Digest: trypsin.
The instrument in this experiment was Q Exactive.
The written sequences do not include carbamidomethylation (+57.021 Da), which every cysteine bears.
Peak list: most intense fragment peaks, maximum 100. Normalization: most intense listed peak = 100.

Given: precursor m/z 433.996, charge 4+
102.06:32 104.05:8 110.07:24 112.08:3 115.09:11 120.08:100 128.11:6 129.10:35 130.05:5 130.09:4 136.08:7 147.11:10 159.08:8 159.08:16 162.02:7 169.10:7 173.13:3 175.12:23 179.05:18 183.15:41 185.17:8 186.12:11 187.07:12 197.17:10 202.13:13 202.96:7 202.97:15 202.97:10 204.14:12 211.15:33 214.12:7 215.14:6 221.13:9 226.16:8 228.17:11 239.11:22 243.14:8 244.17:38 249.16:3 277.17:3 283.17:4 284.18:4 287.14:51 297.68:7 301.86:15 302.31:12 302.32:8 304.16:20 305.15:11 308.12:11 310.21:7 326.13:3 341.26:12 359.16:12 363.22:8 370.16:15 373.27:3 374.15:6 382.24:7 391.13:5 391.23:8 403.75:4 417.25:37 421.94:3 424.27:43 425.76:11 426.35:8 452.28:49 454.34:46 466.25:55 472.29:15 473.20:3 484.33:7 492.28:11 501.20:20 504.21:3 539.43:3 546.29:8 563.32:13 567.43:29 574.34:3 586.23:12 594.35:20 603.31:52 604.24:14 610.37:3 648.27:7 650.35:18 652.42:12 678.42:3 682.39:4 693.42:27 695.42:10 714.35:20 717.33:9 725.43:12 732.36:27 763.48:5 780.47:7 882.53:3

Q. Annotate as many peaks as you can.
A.
102.06  immonium E
110.07  immonium H
175.12  y1
186.12  a2
214.12  b2
297.68  y5²⁺
301.86  y8³⁺
374.15  b3
403.75  y7²⁺
452.28  y8²⁺
466.25  y4
586.23  b5-H2O
594.35  y5
604.24  b5
693.42  y6
717.33  b6

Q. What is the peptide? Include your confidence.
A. NVCTELLPIVKPHGR (prob. 0.99)

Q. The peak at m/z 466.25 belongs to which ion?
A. m/z: 466.25 | Ion: y4 | Description: the last 4 residues (PHGR), charge 1+